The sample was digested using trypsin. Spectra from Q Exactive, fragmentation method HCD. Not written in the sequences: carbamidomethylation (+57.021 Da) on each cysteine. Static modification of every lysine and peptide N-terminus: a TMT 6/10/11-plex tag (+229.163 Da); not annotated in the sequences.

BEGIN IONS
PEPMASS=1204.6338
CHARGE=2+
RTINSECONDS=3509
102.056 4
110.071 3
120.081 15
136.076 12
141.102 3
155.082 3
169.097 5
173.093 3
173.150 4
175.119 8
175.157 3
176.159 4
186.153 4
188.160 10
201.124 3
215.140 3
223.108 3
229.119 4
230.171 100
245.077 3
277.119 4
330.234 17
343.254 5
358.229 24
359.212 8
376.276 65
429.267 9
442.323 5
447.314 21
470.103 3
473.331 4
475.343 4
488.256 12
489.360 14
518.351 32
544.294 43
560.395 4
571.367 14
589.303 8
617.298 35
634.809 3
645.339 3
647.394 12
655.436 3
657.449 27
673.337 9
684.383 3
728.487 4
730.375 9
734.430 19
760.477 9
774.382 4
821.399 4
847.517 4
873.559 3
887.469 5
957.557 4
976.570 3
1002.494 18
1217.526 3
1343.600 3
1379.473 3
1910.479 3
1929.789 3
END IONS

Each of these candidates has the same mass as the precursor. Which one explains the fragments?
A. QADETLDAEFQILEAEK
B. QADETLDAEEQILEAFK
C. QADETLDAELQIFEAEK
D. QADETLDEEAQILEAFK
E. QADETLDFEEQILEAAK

E, that is, QADETLDFEEQILEAAK. The counts of b and y ions that match are 8 for A, 8 for B, 8 for C, 8 for D and 13 for E.

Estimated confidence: 99%
Explained peaks:
102.056	imm(E)
120.081	imm(F)
201.124	LD-CO internal
215.140	TL internal
229.119	LD internal
230.171	tag ion
245.077	DE internal
277.119	FE internal
330.234	a1+
358.229	b1+
376.276	y1+
429.267	b2+
447.314	y2+
518.351	y3+
544.294	b3+
645.339	a4+
647.394	y4+
673.337	b4+
760.477	y5+
774.382	b5+
873.559	y6+
887.469	b6+
1002.494	b7+